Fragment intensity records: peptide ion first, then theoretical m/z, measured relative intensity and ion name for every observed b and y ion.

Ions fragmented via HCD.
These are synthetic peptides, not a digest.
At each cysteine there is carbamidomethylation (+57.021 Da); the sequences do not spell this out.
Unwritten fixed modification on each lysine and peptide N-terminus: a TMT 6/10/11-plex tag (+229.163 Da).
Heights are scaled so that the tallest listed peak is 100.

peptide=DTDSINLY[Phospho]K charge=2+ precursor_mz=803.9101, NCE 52
345.197|64.0 = b1
376.276|22.0 = y1
446.245|14.0 = b2
561.272|100.0 = b3
619.305|4.0 = y2
648.304|34.0 = b4
732.389|2.0 = y3
761.388|6.0 = b5
875.431|7.0 = b6

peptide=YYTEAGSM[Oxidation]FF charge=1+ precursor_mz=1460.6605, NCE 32
313.155|2.0 = y2
393.234|49.0 = b1
460.190|1.0 = y3
556.297|46.0 = b2
657.345|40.0 = b3
786.387|100.0 = b4
857.424|62.0 = b5
914.446|48.0 = b6
1001.478|56.0 = b7
1148.513|6.0 = b8
1295.582|3.0 = b9

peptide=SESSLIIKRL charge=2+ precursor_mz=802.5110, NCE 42
288.203|17.0 = y2
317.202|62.0 = b1
446.245|74.0 = b2
533.277|29.0 = b3
579.892|17.0 = y8^2
620.309|71.0 = b4
645.461|23.0 = y3
658.913|33.0 = b8^2
733.393|100.0 = b5
736.964|42.0 = b9^2
758.545|29.0 = y4
846.477|92.0 = b6
871.629|25.0 = y5
959.561|33.0 = b7
984.713|8.0 = y6
1071.745|14.0 = y7
1158.777|41.0 = y8
1287.820|21.0 = y9
1316.819|20.0 = b8

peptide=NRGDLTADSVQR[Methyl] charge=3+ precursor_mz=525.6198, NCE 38
189.135|31.0 = y1
250.661|5.0 = b2^2
279.172|1.0 = b3^2
317.193|6.0 = y2
336.685|100.0 = b4^2
344.213|2.0 = b1
393.227|6.0 = b5^2
416.262|5.0 = y3
443.751|9.0 = b6^2
479.269|6.0 = b7^2
503.294|44.0 = y4
536.783|60.0 = b8^2
580.299|38.0 = b9^2
616.323|4.0 = y11^2
618.321|23.0 = y5
629.833|13.0 = b10^2
672.363|5.0 = b4
689.358|23.0 = y6
693.862|10.0 = b11^2
790.405|14.0 = y7
903.489|20.0 = y8
1072.558|2.0 = b8
1075.538|3.0 = y10
1159.590|3.0 = b9
1231.639|1.0 = y11
1258.659|1.0 = b10

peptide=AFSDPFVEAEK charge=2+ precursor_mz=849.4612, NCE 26
301.207|12.0 = b1
376.276|15.0 = y1
448.276|11.0 = b2
505.318|5.0 = y2
524.797|1.0 = y7^2
535.308|6.0 = b3
576.355|13.0 = y3
650.335|100.0 = b4
705.398|10.0 = y4
804.466|5.0 = y5
894.456|6.0 = b6
951.535|2.0 = y6
993.524|6.0 = b7
1048.588|89.0 = y7
1122.567|8.0 = b8
1163.615|5.0 = y8
1193.604|4.0 = b9
1250.647|9.0 = y9
1322.647|6.0 = b10
1397.715|9.0 = y10